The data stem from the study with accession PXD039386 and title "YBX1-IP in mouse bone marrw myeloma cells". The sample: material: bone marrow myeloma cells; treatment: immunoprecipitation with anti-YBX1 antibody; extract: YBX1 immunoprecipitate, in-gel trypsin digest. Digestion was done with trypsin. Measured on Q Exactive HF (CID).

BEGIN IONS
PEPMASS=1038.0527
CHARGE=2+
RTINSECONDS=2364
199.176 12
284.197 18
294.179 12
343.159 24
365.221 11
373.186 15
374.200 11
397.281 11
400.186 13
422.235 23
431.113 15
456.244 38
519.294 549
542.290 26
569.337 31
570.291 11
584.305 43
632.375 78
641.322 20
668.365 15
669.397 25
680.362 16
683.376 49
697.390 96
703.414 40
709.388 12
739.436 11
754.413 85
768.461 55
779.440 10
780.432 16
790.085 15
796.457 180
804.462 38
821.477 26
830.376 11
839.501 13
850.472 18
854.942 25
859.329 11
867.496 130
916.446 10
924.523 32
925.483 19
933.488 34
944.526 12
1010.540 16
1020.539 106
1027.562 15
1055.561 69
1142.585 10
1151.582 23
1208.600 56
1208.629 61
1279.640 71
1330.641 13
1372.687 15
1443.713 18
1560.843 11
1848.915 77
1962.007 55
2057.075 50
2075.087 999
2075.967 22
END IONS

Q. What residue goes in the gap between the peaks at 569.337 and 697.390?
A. The gap equals 128.053 and corresponds to glutamine (Q), which has a residue mass of 128.059.

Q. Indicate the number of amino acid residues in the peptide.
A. It contains 20 residues.

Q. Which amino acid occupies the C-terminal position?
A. Lysine [K].

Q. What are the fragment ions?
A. 284.197 = b3, 294.179 = y2, 343.159 = int GLD(cam), 365.221 = y3, 373.186 = int PGAF, 397.281 = b4, 400.186 = int D(cam)QV, 422.235 = y4, 456.244 = int IGLD(cam), 519.294 = y5, 569.337 = b5, 632.375 = y6, 669.397 = a6, 680.362 = b6-NH3, 697.390 = b6, 703.414 = y7, 768.461 = a7, 779.440 = b7-NH3, 796.457 = b7, 804.462 = y8, 839.501 = a8, 850.472 = b8-NH3, 867.496 = b8, 916.446 = y18-NH3 2+, 924.523 = b9, 1020.539 = y10, 1027.562 = a10, 1055.561 = b10, 1142.585 = b11, 1151.582 = y11, 1208.600 = y12, 1279.640 = y13, 1372.687 = b13, 1443.713 = b14, 1848.915 = y18, 1962.007 = y19, 2075.087 = prec

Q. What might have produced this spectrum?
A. IIGLD(cam)QVAGMSETALPGAFK
Confidence in the match: probable, 90%
Alternatives: none found